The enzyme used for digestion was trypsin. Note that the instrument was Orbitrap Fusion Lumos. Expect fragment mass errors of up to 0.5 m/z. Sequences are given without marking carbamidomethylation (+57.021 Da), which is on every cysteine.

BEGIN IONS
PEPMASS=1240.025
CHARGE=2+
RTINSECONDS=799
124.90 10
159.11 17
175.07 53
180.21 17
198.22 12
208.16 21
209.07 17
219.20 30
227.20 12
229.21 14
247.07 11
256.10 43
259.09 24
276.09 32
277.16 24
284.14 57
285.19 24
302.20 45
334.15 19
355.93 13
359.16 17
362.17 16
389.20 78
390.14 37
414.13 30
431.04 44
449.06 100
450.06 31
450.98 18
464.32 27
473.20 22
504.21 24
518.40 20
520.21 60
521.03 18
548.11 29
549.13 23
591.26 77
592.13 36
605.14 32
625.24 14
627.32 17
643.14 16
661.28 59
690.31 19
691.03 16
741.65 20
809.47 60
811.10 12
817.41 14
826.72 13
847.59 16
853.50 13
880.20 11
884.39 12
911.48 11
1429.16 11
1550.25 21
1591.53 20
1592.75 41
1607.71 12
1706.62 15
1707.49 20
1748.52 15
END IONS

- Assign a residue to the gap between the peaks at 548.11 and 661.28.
  Gap of 113.17 observed, consistent with residue mass 113.08 for leucine or isoleucine (L/I).

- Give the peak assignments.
  175.07 [y1 +R]; 276.09 [y2 +T]; 389.20 [y3 +I]; 504.21 [y4 +D]; 591.26 [y5 +S]; 690.31 [y6 +V]; 302.20 [b3 +DGE]; 449.06 [b4 +M(ox)]; 548.11 [b5 +V]; 661.28 [b6 +L]; 259.09 [y2-NH3]; 284.14 [b3-H2O]; 431.04 [b4-H2O]; 643.14 [b6-H2O]; 520.21 [a5]; 853.50 [y7 or y15^2+]; 450.06 [b4 M+1]; 592.13 [y5 M+1]

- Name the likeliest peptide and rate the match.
  DGEM(ox)VLLDGGCESSCYVSDITR (near certain)

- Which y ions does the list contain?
  y1, y2, y3, y4, y5 and y6.